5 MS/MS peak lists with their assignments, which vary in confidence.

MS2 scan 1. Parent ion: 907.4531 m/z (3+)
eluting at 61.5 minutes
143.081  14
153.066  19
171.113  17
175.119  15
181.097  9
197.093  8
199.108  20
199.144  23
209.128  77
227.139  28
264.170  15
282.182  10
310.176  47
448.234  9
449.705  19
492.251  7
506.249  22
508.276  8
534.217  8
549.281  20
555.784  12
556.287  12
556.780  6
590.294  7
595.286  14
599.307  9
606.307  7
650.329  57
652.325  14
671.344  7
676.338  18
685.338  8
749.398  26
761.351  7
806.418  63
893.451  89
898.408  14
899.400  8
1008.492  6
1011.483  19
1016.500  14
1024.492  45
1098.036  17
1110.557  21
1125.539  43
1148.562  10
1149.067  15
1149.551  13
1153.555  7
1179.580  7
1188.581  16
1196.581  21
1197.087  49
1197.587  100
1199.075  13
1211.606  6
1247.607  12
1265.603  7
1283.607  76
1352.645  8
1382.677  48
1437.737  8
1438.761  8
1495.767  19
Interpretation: LP[Oxidation]TPTYGDLNHLVSATMSGVTTC[Carbamidomethyl]LR (0.75)
Annotation: 171.113 = internal-TP-28 | 175.119 = y1 | 181.097 = internal-TP-18 | 199.108 = internal-TP | 199.144 = a2 | 209.128 = b2-18 | 227.139 = b2 | 310.176 = b3-18 | 448.234 = y3 | 508.276 = b5-18 | 534.217 = internal-PTYGD | 549.281 = y4 | 650.329 = y5 | 671.344 = b6-18 | 749.398 = y6 | 806.418 = y7 | 893.451 = y8 | 1016.500 = y19^2 | 1024.492 = y9 | 1098.036 = y20^2 | 1125.539 = y10 | 1148.562 = y21^2 | 1149.067 = y21^2+i | 1196.581 = y11 | 1197.087 = y22^2 | 1197.587 = y22^2+i | 1247.607 = y23^2 | 1265.603 = y12-18 | 1283.607 = y12 | 1382.677 = y13 | 1437.737 = b13 | 1495.767 = y14

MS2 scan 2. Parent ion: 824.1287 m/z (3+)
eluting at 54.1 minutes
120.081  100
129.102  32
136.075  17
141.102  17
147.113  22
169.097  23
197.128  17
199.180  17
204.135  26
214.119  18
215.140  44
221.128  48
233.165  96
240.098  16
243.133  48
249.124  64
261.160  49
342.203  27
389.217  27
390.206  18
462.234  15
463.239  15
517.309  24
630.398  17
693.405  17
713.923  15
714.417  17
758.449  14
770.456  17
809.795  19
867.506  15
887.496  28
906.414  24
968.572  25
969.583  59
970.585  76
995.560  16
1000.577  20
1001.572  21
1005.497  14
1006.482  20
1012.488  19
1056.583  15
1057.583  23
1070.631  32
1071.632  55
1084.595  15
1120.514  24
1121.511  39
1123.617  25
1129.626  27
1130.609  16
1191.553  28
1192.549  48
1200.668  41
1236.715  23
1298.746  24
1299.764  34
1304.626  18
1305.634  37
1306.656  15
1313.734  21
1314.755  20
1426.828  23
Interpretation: FLEQQNK[Carbamyl]ILLAELEQLKGQGK (0.90)
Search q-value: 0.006
Order not shown by the fragments: F1-L2, Q4-K7, G18-Q19
Annotation: 120.081 = imm. F | 129.102 = y1-18 | 147.113 = y1 | 204.135 = y2 | 233.165 = a2 | 261.160 = b2 | 389.217 = y4 | 390.206 = b3 | 517.309 = y5 | 630.398 = y6 | 713.923 = y13^2 | 758.449 = y7 | 770.456 = y14^2 | 887.496 = y8 | 1000.577 = y9 | 1001.572 = y9+i | 1129.626 = y10 | 1200.668 = y11 | 1313.734 = y12 | 1426.828 = y13

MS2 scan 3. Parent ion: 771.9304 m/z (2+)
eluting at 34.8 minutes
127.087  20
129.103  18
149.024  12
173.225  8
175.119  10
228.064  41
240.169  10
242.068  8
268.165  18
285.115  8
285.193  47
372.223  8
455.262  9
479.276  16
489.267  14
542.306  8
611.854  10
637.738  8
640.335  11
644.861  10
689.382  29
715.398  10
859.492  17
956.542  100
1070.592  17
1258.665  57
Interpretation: IK[Carbamyl]STNPGISIGDVAK (0.90)
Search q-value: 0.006
Order not shown by the fragments: G7-I8, S9-I10, G11-K15
Annotation: 129.103 = y1-18 | 268.165 = b2-17 | 285.193 = b2 | 372.223 = b3 | 455.262 = b4-18 | 489.267 = y5 | 689.382 = y7 | 715.398 = y14^2 | 859.492 = y9 | 956.542 = y10 | 1070.592 = y11 | 1258.665 = y13

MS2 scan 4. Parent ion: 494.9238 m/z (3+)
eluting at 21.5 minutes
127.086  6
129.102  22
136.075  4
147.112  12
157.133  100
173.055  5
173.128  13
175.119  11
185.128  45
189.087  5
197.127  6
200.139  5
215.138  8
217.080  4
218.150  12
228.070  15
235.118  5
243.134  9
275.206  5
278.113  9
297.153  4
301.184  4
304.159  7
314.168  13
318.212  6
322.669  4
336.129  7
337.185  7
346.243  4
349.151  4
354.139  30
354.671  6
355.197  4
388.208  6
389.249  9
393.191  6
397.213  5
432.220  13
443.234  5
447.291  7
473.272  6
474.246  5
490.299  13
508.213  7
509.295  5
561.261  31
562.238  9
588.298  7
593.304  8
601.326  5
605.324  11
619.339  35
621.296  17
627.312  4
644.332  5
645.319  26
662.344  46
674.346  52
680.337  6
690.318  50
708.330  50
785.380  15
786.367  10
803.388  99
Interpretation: SEHPGLSIGDTAK[Carbamyl]K (0.90)
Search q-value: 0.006
Order not shown by the fragments: S1-E2, P4-G5
Annotation: 129.102 = y1-18 | 147.112 = y1 | 189.087 = a2 | 217.080 = b2 | 301.184 = y2-17 | 318.212 = y2 | 322.669 = y6-18^2 | 336.129 = b3-18 | 354.139 = b3 | 354.671 = b7^2 | 355.197 = internal-PGLS | 389.249 = y3 | 473.272 = y4-17 | 490.299 = y4 | 508.213 = b5 | 588.298 = y5-17 | 593.304 = a6 | 605.324 = y5 | 621.296 = b6 | 644.332 = y6-18 | 645.319 = y6-17 | 662.344 = y6 | 680.337 = a7 | 690.318 = b7-18 | 708.330 = b7

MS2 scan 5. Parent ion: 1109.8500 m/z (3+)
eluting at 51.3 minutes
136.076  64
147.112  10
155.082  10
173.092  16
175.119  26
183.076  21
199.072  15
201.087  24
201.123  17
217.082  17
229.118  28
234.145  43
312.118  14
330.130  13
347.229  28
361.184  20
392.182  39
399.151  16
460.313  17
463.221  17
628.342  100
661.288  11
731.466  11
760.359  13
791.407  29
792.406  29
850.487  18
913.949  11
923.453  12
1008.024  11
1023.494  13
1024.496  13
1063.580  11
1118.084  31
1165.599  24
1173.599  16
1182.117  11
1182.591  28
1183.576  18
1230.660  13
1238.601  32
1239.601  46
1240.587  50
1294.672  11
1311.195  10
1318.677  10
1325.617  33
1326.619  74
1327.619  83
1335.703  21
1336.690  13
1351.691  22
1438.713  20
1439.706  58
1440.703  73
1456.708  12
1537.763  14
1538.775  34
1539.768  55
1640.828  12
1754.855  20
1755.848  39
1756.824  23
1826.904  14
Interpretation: EAESC[Carbamidomethyl]DC[Carbamidomethyl]LQGFQLTHSLGGGTGSGM[Oxidation]GTLLISK (0.35)
Annotation: 147.112 = y1 | 173.092 = a2 | 183.076 = b2-18 | 201.087 = b2 | 234.145 = y2 | 312.118 = b3-18 | 330.130 = b3 | 347.229 = y3 | 399.151 = b4-18 | 460.313 = y4 | 731.466 = y7 | 1118.084 = y23^2 | 1173.599 = y24-17^2 | 1182.117 = y24^2 | 1294.672 = y14 | 1318.677 = y26^2 | 1351.691 = y15

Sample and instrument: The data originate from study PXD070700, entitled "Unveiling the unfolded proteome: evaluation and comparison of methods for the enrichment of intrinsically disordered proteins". The biological material was derived from Homo sapiens. The peptides come from proteins digested with trypsin. Measured on Orbitrap Exploris 240 (HCD).